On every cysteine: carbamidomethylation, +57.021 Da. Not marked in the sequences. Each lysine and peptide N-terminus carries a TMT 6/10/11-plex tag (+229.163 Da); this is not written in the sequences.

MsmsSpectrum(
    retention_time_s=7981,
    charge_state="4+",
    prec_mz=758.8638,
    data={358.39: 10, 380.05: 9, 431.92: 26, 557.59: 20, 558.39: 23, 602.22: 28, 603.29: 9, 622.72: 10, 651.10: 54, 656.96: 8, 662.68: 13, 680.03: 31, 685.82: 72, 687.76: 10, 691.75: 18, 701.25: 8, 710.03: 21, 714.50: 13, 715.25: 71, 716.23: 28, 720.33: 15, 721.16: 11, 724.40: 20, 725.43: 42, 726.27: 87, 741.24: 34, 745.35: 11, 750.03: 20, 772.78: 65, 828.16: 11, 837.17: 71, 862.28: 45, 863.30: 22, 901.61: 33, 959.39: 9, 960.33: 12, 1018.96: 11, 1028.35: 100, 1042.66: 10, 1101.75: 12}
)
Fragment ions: [(701.25, "y4"), (772.78, "y11++"), (837.17, "y12++"), (1042.66, "y15++"), (724.40, "y16+++"), (602.22, "b4"), (715.25, "b5"), (862.28, "b6"), (745.35, "b11++"), (960.33, "b14++"), (901.61, "y13++ or y21+++"), (603.29, "b4 isotope"), (716.23, "b5 isotope"), (863.30, "b6 isotope")]
Call: TSALLFSS(ph)DEEDQWNIADSHTK
Confidence: 0.55
Other candidates: TSALLFS(ph)SDEEDQWNIADSHTK - 0.40
The peaks do not settle the modification site.
Source protein: WASH complex subunit 2 (Washc2, Q6PGL7)

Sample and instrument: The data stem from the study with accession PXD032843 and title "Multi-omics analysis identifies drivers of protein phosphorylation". The material is from Mus musculus. Enzymatic digestion was performed using trypsin. Fragmentation = CID. Fragment masses are of low resolution, good to about 0.5 m/z.